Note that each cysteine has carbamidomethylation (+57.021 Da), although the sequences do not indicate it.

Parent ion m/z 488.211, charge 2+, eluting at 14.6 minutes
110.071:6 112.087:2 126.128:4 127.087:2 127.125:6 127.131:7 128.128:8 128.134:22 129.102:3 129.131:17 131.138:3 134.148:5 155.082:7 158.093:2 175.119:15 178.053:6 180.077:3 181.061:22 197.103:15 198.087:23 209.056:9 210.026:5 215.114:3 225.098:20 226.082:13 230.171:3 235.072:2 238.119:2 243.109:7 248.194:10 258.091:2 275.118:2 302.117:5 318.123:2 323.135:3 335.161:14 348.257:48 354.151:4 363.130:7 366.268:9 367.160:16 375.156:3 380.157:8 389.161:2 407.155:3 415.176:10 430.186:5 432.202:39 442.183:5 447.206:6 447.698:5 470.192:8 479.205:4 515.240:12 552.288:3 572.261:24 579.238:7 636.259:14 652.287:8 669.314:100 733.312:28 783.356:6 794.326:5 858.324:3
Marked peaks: 112.087 (imm R-NH3), 158.093 (y1-NH3), 175.119 (y1), 215.114 (a2), 225.098 (b2-H2O), 226.082 (b2-NH3), 243.109 (b2), 302.117 (internal PGM(+15.99)), 318.123 (y2-NH3), 323.135 (b3-NH3), 335.161 (y6-CH4SO^2), 367.160 (y6^2), 380.157 (b4-NH3), 415.176 (y3-NH3), 432.202 (y3), 479.205 (parent-H2O^2), 515.240 (y4-CH4SO), 572.261 (y5-CH4SO), 579.238 (y4), 636.259 (y5), 669.314 (y6-CH4SO), 733.312 (y6), 783.356 (y7-CH4SO)
Rank 1: QNPGM(+15.99)PCR
Probability: 0.99
Modified residues: oxidation on M5 | Formula: C37H62N14O13S2 | Cleavages seen: 5 of 7 | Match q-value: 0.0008 | Species: Mus musculus | Precursor neutral mass: 974.407 Da

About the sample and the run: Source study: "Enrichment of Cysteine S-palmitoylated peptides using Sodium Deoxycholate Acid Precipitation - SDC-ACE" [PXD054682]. Organisms in this study: Acyrthosiphon pisum and Mus musculus. Sample details: material: tissue membrane protein fraction (pooled TMT mix of six tissues); tmt channels: kidney, heart, brain, liver, brown adipose tissue, white adipose tissue (2 replicates each), tissue mixture; extract: SDC-ACE enriched de-palmitoylated peptides; method: TMTpro labelling, high pH RP fractionation, Orbitrap Exploris 480, HCD; fraction: high pH fraction 03. enzyme=trypsin. The peptide ions were fragmented by HCD.